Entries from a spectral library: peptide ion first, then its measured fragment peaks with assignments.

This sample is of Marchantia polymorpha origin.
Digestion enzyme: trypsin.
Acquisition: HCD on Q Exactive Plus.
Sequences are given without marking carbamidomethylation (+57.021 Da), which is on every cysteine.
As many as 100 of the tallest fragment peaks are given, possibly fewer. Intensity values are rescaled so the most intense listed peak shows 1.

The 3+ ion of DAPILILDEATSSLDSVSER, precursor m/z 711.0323
102.055|0.07 immonium E
120.080|0.03
136.075|0.03
141.065|0.04
147.112|0.03
159.076|0.25 a2
171.075|0.03 int TS-H2O
173.091|0.03 int AT
173.128|0.07 int SL-CO
175.070|0.04 int SS
175.118|0.15 y1
183.148|0.30 int PI-CO
187.070|0.13 b2
189.086|0.03 int TS
199.180|0.12 int IL-CO
201.086|0.03 int EA
201.122|0.09 int SL
211.143|0.26 int PI
217.080|0.03 int SE
227.174|0.14 int IL
229.117|0.13 int LD
244.091|0.03
245.076|0.12 int DE
256.127|0.03 a3
259.168|0.07
266.111|0.03 b3-H2O
284.122|0.33 b3
304.159|0.06 y2
316.112|0.09 int DEA
316.149|0.03 int SLD
324.226|0.29 int PIL
340.257|0.03 int ILI
342.199|0.05 int ILD
358.159|0.10 int LDE
369.211|0.12 a4
374.164|0.04 y3-NH3
379.194|0.04 b4-H2O
391.191|0.31 y3
393.248|0.06
397.206|0.24 b4
399.148|0.03
409.315|0.04
417.159|0.03 int DEAT
429.194|0.07 int LDEA
433.252|0.06
437.311|0.13 int PILI
439.253|0.03
471.240|0.03 int ILDE
474.773|0.05
482.293|0.03 a5
483.776|0.09
490.259|0.16 y4
506.330|0.04
509.284|0.07
510.290|0.33 b5
512.231|0.03
518.288|0.05
522.744|0.03
530.242|0.04
534.322|0.03
542.275|0.03
550.398|0.06
552.797|0.04
553.938|0.04
577.291|0.54 y5
595.377|0.03 a6
623.373|0.23 b6
625.318|0.03
642.997|0.03
665.418|0.11 int PILILD
674.303|0.05 y6-H2O
689.307|0.03 y13-H2O++
692.316|1.00 y6
736.453|0.06 b7
745.845|0.03 y14-H2O++
765.424|0.05
787.383|0.03 y7-H2O
794.461|0.12
805.400|0.37 y7
865.497|0.10
874.419|0.03 y8-H2O
892.432|0.43 y8
943.437|0.06
948.531|0.04
961.459|0.05 y9-H2O
966.545|0.03
979.463|0.42 y9
1026.478|0.04
1044.483|0.05
1051.562|0.05 b10
1062.496|0.03 y10-H2O
1080.513|0.28 y10
1104.577|0.05
1133.530|0.04 y11-H2O
1151.555|0.09 y11
1280.578|0.04
1377.596|0.03 y13-H2O
1395.622|0.07 y13
1396.607|0.04
1508.686|0.05 y14
Confidence: 0.99

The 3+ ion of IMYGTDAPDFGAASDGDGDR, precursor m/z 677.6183
101.071|0.06
102.055|0.07
104.053|0.31 immonium M
120.072|0.04
120.081|0.67 immonium F
129.066|0.04
129.102|0.18
130.086|0.06
136.075|0.19 immonium Y
147.112|0.17
159.076|0.06
169.133|0.17
171.076|0.06
172.115|0.13
173.129|0.05
175.118|0.36 y1
181.060|0.08
182.045|0.12
183.113|0.04
199.071|0.12
201.123|0.05
204.134|0.04
205.097|0.06
213.086|0.16
215.139|0.05
217.081|0.28
217.136|1.00 a2
226.118|0.06
228.134|0.05
234.123|0.04
235.107|0.08
244.128|0.05
245.076|0.19
245.131|0.31 b2
246.043|0.05
263.069|0.16
276.133|0.04 int FGA
288.203|0.10
320.090|0.07
347.166|0.23 y3
347.227|0.05
352.131|0.04 y7-H2O++
360.103|0.23
360.157|0.27 int PDF
376.151|0.05
417.176|0.04 int PDFG
437.166|0.04 int YGTD
439.163|0.05
462.196|0.05 y4
465.743|0.05
467.160|0.05
488.211|0.05 int PDFGA
496.290|0.05
497.745|0.07
513.313|0.64
519.214|0.33 y5
522.758|0.05
523.259|0.11
555.259|0.07
579.807|0.04
604.814|0.04
611.797|0.07
634.241|0.24 y6
640.259|0.06 y13++
642.357|0.20
643.359|0.21
644.811|0.05
645.322|0.30
662.323|0.07
703.261|0.06 y7-H2O
721.272|0.44 y7
734.316|0.07 b7-H2O
752.331|0.17 b7
753.354|0.04
762.387|0.17
789.424|0.09
790.430|0.13
792.311|0.31 y8
836.417|0.07
846.444|0.39
847.448|0.52
851.418|0.07
863.346|0.09 y9
893.432|0.08
920.365|0.18 y10
929.476|0.08
930.482|0.08
964.407|0.10 b9
993.480|0.09
994.478|0.14
1044.514|0.12
1045.510|0.23
1067.427|0.05 y11
1080.525|0.08
1108.497|0.10
1109.511|0.33
1110.495|0.08
1168.492|0.07 b11
1222.584|0.05
1279.504|0.06 y13
Confidence: 0.99